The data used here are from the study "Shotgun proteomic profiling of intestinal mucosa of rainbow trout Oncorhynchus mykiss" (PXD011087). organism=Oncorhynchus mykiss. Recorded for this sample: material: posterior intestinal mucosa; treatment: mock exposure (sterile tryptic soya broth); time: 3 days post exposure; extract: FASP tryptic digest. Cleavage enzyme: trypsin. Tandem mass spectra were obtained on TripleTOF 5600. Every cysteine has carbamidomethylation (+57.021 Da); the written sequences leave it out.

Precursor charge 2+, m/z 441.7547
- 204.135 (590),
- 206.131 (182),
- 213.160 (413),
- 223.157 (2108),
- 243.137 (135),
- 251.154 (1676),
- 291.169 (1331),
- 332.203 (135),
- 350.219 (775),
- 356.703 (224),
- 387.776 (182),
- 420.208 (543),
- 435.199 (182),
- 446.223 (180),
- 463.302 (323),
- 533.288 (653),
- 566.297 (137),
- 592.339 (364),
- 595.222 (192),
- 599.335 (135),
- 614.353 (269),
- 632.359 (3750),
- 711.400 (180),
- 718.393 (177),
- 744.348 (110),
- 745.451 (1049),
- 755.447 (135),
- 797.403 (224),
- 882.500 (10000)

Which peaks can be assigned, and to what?
  204.14 y2
  213.16 internal IV
  223.16 a2
  251.15 b2
  291.17 y3
  332.20 b3-H2O
  350.22 b3
  420.21 y4
  463.30 b4
  533.29 y5
  592.34 b5
  614.35 y6-H2O
  632.36 y6
  718.39 b7-H2O
  745.45 y7
  882.50 parent

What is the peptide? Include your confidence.
HIVLESGK
ID confidence: 0.99

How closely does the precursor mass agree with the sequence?
The calculated value is m/z 441.7558, and the resulting error is -2.5 ppm.

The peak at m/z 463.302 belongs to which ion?
The signal at m/z 463.302 is annotated b4: the first 4 residues (HIVL), charge 1+.

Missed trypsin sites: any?
There are none.

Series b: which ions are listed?
b2, b3, b4 and b5.